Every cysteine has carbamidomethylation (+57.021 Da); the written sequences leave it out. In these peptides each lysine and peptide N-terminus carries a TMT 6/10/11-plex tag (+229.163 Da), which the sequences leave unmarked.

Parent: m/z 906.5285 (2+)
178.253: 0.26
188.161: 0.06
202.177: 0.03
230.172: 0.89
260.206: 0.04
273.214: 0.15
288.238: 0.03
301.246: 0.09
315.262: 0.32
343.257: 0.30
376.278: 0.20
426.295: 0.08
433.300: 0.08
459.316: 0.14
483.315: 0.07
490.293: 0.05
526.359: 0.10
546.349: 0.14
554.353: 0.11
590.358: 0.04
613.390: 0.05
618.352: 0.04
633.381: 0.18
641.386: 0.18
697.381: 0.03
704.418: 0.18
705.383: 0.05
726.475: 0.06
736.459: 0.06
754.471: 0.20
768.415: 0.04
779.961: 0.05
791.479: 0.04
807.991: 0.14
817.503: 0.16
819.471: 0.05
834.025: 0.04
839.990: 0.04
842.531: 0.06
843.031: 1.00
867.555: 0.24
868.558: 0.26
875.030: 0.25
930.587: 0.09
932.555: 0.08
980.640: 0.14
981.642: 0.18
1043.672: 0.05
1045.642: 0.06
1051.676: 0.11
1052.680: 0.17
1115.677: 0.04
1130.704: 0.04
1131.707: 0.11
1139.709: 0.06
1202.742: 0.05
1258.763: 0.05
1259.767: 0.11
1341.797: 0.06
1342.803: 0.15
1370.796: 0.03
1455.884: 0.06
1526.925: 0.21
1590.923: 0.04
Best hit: LM(ox)GASLLLASSM(ox)K [90%]
Molecular formula: C73[13C]8H144N16[15N]2O23S2
Mass error: +6.7 ppm
Bond coverage: 7 of 12
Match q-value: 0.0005
Species: Desulfitobacterium hafniense
Observed mass: 1811.042 Da
Labelled peaks: 230.172 cleaved tag, 315.262 a1, 343.257 b1, 868.558 b7-CH4SO isotope, 867.555 b7-CH4SO, 754.471 b6-CH4SO, 376.278 y1, 641.386 b5-CH4SO, 633.381 y4-CH4SO, 704.418 y5-CH4SO, 817.503 y6-CH4SO, 546.349 y3-CH4SO, 980.640 b8-CH4SO, 459.316 y2-CH4SO, 1051.676 b9-CH4SO, 554.353 b4-CH4SO, 930.587 y7-CH4SO, 426.295 b2-CH4SO, 483.315 b3-CH4SO, 1258.763 y11-CH4SO, 1043.672 y8-CH4SO, 490.293 b2, 705.383 b5, 618.352 b4, 1130.704 y9-CH4SO, 1115.677 b9, 590.358 a4, 768.415 y5, 697.381 y4

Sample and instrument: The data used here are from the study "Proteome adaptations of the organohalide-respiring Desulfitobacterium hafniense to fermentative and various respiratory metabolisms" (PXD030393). This one is from Desulfitobacterium hafniense DCB-2. Recorded for this sample: strain: DCB-2; material: cells; extract: OFF-Gel peptide fraction; fraction: 12. Digestion enzyme: trypsin. Fragment spectra were generated by HCD and measured on Orbitrap Fusion Lumos.